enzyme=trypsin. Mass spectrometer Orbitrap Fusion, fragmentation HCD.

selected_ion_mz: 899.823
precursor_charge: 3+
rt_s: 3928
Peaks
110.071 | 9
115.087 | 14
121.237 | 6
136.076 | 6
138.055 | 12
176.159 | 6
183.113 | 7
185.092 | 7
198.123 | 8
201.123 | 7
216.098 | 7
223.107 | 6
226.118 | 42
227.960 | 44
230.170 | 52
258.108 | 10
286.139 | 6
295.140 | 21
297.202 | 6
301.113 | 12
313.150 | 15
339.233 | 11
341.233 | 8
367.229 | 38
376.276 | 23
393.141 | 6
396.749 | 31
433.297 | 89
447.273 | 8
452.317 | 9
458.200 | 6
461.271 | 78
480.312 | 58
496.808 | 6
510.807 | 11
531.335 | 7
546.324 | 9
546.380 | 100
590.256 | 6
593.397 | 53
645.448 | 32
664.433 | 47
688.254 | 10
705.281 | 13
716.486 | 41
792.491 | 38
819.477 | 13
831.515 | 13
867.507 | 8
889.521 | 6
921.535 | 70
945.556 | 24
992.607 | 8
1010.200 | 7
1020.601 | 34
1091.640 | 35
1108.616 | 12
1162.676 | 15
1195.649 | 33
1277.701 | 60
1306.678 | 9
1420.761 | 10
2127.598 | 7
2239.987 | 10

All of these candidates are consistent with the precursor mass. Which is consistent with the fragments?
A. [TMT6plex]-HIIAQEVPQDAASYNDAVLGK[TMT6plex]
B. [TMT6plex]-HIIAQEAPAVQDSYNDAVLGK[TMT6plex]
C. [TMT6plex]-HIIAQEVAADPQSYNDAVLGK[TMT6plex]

Candidate C, [TMT6plex]-HIIAQEVAADPQSYNDAVLGK[TMT6plex]. Ion types: b and y; matched: 20 for A, 18 for B and 25 for C.

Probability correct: 0.99
Fragment annotation: 376.276 (y1) | 433.297 (y2) | 546.380 (y3) | 645.448 (y4) | 716.486 (y5) | 831.515 (y6) | 945.556 (y7) | 1108.616 (y8) | 1195.649 (y9) | 1420.761 (y11) | 367.229 (b1) | 480.312 (b2) | 593.397 (b3) | 297.202 (b3 2+) | 664.433 (b4) | 792.491 (b5) | 396.749 (b5 2+) | 921.535 (b6) | 461.271 (b6 2+) | 1020.601 (b7) | 510.807 (b7 2+) | 1091.640 (b8) | 546.324 (b8 2+) | 1162.676 (b9) | 1277.701 (b10) | 1306.678 (y10-NH3) | 339.233 (a1) | 452.317 (a2) | 992.607 (a7) | 198.123 (int(PQ-CO)) | 216.098 (int(QS)) | 226.118 (int(PQ)) | 258.108 (int(QE)) | 286.139 (int(DAV)) | 295.140 (int(PQS-H2O)) | 301.113 (int(NDA)) | 313.150 (int(PQS)) | 393.141 (int(YND)) | 590.256 (int(PQSYN)) | 705.281 (int(PQSYND)) | 110.071 (immonium H) | 136.076 (immonium Y) | 230.170 (tag ion)